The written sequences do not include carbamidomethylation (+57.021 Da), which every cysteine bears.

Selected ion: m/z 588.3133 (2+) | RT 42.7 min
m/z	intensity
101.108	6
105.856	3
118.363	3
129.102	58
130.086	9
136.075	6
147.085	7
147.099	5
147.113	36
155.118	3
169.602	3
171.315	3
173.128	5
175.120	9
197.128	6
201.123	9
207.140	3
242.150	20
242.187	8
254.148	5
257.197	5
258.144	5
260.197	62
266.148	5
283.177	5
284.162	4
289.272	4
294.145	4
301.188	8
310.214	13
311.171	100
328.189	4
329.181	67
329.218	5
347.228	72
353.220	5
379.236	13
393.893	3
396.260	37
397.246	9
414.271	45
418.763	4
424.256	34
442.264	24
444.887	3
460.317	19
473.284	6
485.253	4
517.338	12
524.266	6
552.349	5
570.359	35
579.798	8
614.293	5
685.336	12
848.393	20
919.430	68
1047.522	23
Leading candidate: KKAYAEFYR, 99%
Formula: C56H82N14O14; Calculated monoisotopic mass: 1174.6135 Da; Explained intensity: 18%; Bonds covered: 7 of 8; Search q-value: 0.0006; From protein: Cytochrome c oxidase subunit 6C (Cox6c, Q9CPQ1); Residues: 47-55; Observed mass: 1174.612 Da
Ion assignments: 175.120 is y_1, 485.253 is y_3, 614.293 is y_4, 685.336 is y_5, 848.393 is y_6, 919.430 is y_7, 1047.522 is y_8, 524.266 is y_8++, 257.197 is b_2, 473.284 is b_4-H2O, 101.108 is a_1, 579.798 is p-NH3++, 136.075 is Y immonium

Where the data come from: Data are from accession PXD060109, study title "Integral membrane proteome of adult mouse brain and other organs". The analysed material came from Mus musculus. Sample conditions: genotype: wild type; material: heart; extract: integral membrane fraction (carbonate-extracted); time: adult. Protein cleavage by trypsin.